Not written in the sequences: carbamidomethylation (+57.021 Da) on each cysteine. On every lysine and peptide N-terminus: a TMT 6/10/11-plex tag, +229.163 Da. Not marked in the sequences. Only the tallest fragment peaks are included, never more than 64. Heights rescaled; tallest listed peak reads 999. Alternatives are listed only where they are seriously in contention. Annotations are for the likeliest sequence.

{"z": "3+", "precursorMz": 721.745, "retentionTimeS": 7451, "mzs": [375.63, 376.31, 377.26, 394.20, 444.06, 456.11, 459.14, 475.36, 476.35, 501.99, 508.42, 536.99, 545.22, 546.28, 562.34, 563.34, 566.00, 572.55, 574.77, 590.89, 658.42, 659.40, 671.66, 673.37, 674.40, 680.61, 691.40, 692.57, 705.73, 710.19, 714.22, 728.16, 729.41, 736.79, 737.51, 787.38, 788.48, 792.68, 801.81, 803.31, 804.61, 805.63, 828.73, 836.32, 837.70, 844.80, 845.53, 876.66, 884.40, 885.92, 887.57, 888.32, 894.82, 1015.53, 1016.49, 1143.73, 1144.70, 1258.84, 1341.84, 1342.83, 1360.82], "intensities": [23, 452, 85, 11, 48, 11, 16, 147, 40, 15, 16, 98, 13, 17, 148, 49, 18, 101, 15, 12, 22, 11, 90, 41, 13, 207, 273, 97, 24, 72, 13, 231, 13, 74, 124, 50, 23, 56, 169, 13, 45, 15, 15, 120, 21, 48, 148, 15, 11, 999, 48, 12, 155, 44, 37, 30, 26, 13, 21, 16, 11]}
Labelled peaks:
m/z 376.31: y1
m/z 475.36: y2
m/z 562.34: y3
m/z 691.40: y4
m/z 804.61: y5
m/z 658.42: b4
m/z 1015.53: b7
m/z 536.99: b8++
m/z 1143.73: b9
m/z 572.55: b9++
m/z 680.61: b11++
m/z 736.79: b12++
m/z 844.80: b14++
m/z 894.82: b15++
m/z 673.37: y4-H2O
m/z 887.57: y6-H2O
m/z 728.16: b12-H2O++
m/z 885.92: b15-H2O++
m/z 836.32: b14-H2O++ or b14-NH3++
m/z 377.26: y1 isotope
m/z 476.35: y2 isotope
m/z 659.40: b4 isotope
m/z 674.40: y4-H2O isotope
m/z 692.57: y4 isotope
m/z 805.63: y5 isotope
m/z 1144.70: b9 isotope
Rank 1: TITLEVEGADTIESVK [99%]
Modified residues: only the fixed ones
Formula: C89[13C]8H165N19[15N]2O33
Theoretical neutral mass: 2162.2088 Da
Matched intensity: 74%
Protein: Ubiquitin-60S ribosomal protein L40 (PAPYR_2168, A0ABQ8UVH7)
Taxon: Paratrimastix pyriformis
Neutral mass: 2162.213 Da

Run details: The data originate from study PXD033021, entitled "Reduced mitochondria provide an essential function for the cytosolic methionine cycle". The sample derives from Paratrimastix pyriformis. Conditions of this sample: material: cells; tmt channels: differential centrifugation subcellular fractions (LOPIT). Peptides were produced with trypsin as the protease. MS instrument: Orbitrap Fusion | fragmentation: CID. Low-resolution MS/MS; allow 0.5 m/z on fragment masses.